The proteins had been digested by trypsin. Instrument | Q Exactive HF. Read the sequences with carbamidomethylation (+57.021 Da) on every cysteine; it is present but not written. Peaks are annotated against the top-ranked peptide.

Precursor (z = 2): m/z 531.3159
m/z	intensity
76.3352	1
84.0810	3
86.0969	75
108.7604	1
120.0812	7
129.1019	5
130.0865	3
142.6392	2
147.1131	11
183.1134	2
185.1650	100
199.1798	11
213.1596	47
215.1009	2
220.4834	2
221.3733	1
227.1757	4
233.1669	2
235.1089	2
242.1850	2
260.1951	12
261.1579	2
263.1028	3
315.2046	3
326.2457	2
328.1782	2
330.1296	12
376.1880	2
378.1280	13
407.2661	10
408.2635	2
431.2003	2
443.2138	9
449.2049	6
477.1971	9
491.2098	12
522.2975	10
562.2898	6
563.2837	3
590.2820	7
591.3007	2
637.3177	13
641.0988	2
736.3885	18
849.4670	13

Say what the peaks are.
185.1650: a2, 86.0969: imm L/I, 213.1596: b2, 736.3885: y6, 637.3177: y5, 378.1280: int DDF, 849.4670: y7, 330.1296: int VDD, 260.1951: y2, 199.1798: int LI-CO, 147.1131: y1, 407.2661: y3, 522.2975: y4, 443.2138: int IVDD, 477.1971: int VDDF, 120.0812: imm F, 129.1019: y1-H2O, 227.1757: int LI, 130.0865: y1-NH3, 263.1028: int DF, 84.0810: imm K-NH3, 376.1880: int DFL, 261.1579: int FL, 326.2457: b3, 242.1850: y2-H2O, 235.1089: int DF-CO, 233.1669: int FL-CO, 215.1009: int VD

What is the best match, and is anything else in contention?
VLIVDDFLK
Assignment confidence: confident, 99%

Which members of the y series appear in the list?
y1, y2, y3, y4, y5, y6 and y7.

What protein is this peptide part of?
Probable purine biosynthesis transcriptional regulator PurR (purR, P65832), residues 200 to 208.

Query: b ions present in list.
b2 and b3.

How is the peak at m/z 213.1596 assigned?
mz=213.1596; ion=b2; description=the first 2 residues (VL), charge 1+